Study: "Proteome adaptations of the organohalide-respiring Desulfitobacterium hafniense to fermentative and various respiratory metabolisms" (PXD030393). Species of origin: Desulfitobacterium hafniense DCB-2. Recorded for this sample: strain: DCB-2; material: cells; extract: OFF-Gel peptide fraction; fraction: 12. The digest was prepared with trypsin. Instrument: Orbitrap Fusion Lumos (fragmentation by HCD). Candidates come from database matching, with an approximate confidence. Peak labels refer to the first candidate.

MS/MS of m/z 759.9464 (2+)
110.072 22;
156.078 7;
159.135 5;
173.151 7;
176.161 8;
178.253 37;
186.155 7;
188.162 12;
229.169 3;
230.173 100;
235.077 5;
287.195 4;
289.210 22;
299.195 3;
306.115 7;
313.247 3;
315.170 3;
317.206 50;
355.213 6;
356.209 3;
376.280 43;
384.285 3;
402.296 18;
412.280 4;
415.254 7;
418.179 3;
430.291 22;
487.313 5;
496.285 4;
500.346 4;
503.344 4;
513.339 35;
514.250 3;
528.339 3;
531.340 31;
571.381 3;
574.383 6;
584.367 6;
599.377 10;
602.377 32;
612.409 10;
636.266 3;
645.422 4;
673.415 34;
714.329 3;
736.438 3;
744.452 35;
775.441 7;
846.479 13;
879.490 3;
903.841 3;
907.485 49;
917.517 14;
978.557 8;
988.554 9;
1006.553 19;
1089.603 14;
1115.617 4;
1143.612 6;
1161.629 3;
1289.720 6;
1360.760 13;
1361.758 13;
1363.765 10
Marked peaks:
ion	m/z
y1	376.280
y2	513.339
y3	612.409
y4	775.441
y5	846.479
y6	917.517
y7	988.554
y8	1089.603
b1	317.206
b2	430.291
b3	531.340
b4	602.377
b5	673.415
b6	744.452
b7	907.485
b8	1006.553
b9	1143.612
b2-18	412.280
b4-18	584.367
a1	289.210
a2	402.296
a3	503.344
a4	574.383
a5	645.422
a7	879.490
a8	978.557
a9	1115.617
internal-AM[+31.9898]	235.077
internal-AAM[+31.9898]	306.115
internal-TAAA	315.170
imm H	110.072
cleaved tag	230.173
Peptide call: [+229.1629]-SITAAAM[+31.9898]VHK[+229.1629] 90%
Modified residues: a TMT 6/10/11-plex tag on the N-terminus, dioxidation on M7 and a TMT 6/10/11-plex tag on K10 | Formula: C60[13C]8H117N15[15N]2O19S | Theoretical neutral mass: 1517.8641 Da | Mass error: +9.3 ppm | Matched intensity: 76% | Cleavages seen: 9 of 9 | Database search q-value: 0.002 | Measured neutral mass: 1517.878 Da | Stretches of unproven order: none